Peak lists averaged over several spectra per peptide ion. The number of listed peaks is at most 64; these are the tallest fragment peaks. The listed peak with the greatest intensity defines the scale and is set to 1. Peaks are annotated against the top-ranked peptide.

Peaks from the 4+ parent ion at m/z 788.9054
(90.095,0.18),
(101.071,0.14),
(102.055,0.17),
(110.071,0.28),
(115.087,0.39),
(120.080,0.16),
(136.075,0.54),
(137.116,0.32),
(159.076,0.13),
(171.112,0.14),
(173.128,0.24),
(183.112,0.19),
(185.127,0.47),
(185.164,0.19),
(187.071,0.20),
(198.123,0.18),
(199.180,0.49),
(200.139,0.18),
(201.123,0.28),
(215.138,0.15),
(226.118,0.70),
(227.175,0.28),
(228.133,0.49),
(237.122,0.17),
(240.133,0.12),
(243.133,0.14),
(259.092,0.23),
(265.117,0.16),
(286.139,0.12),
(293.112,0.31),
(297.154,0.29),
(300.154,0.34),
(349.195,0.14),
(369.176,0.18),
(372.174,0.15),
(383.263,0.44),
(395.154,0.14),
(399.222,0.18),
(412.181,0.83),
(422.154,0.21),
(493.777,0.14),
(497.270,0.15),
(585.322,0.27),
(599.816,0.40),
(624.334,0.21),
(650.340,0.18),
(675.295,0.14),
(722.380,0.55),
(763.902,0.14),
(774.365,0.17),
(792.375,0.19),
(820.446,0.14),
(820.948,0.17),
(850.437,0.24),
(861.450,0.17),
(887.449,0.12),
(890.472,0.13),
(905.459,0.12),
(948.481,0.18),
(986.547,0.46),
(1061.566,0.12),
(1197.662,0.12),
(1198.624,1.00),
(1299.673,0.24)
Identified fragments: b7 (792.38) | b8 +I (905.46) | y1-NH3 (159.08) | b3-H2O (240.13) | b7-H2O (774.37) | b8-H2O (887.45) | Q immonium (101.07) | E immonium (102.06) | H immonium (110.07) | Y immonium (136.08)
Rank 1: VGTYEELIPQADLVINLTPDK(deam)Q(deam)HSDVVR(cit) (unlikely, 20%) / VGTYEELIPQADLVIN(deam)LTPDK(deam)QHSDVVR(cit) (unlikely, 20%) / VGTYEELIPQ(deam)ADLVINLTPDK(deam)QHSDVVR(cit) (unlikely, 15%) / other (possible, 45%)

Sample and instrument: The sample originates from Escherichia coli. Precursor fragmentation: HCD.